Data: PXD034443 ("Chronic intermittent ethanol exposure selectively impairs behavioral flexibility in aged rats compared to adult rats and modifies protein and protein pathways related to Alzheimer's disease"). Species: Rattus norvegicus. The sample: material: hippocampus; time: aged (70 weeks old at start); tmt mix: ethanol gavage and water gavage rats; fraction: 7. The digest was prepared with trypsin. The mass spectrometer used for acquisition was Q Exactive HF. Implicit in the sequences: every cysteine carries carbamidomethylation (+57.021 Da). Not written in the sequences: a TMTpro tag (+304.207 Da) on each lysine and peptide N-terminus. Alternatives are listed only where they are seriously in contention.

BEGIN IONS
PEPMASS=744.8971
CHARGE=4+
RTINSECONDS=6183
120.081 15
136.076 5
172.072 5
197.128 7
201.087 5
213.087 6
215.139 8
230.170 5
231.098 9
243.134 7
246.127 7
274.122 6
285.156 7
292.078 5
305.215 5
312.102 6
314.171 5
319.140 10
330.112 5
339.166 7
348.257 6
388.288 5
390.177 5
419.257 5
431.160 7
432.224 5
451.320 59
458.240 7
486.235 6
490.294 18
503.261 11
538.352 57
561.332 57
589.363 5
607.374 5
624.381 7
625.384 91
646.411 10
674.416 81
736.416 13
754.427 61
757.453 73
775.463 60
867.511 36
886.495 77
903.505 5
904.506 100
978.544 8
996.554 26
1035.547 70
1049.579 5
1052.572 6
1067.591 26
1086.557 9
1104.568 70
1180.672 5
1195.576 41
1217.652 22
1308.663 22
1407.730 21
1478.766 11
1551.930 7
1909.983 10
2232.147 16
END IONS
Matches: {"NAALTEMCLVAFGNLAELESSK": "firm, 99%"}
Elemental formula: C117[13C]14H216N28[15N]4O41S2
Theoretical neutral mass: 2975.5593 Da
Error: -0.0 ppm
Explained intensity: 84%
Bonds covered: 19 of 21
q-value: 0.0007
Protein match: Rap1 GTPase-GDP dissociation stimulator 1 (Rap1gds1, A0A0G2K1D2)
Position in protein: 195-216
Protein's organism: Rattus norvegicus
Measured neutral mass: 2975.559 Da
Peptide ends: one end was not made by the enzyme
Order not shown by the fragments: F12-N14
Fragment assignments:
* 904.506 = b_6+
* 625.384 = y_3+
* 674.416 = b_4+
* 886.495 = b_6-H2O+
* 757.453 = b_5-H2O+
* 1035.547 = b_7+
* 754.427 = y_4+
* 775.463 = b_5+
* 451.320 = y_1+
* 561.332 = b_3+
* 538.352 = y_2+
* 1195.576 = b_8+
* 867.511 = y_5+
* 1067.591 = y_7+
* 996.554 = y_6+
* 1308.663 = b_9+
* 1407.730 = b_10+
* 490.294 = b_2+
* 120.081 = Imm-F
* 736.416 = y_4-H2O+
* 1478.766 = b_11+
* 1909.983 = b_15+
* 319.140 = internal-FGN
* 231.098 = internal-TE
* 978.544 = y_6-H2O+
* 215.139 = internal-LT
* 285.156 = internal-GNL
* 197.128 = internal-LT-H2O
* 243.134 = internal-EL
* 246.127 = internal-CL-CO
* 213.087 = internal-TE-H2O
* 274.122 = internal-CL
* 292.078 = internal-MC
* 305.215 = whole tag
* 201.087 = internal-AE
* 390.177 = internal-AFGN
* 1049.579 = y_7-H2O+
* 607.374 = y_3-H2O+
* 432.224 = internal-FGNL
* 419.257 = b_1+
* 1180.672 = y_8+
* 314.171 = internal-LAE
* 172.072 = internal-GN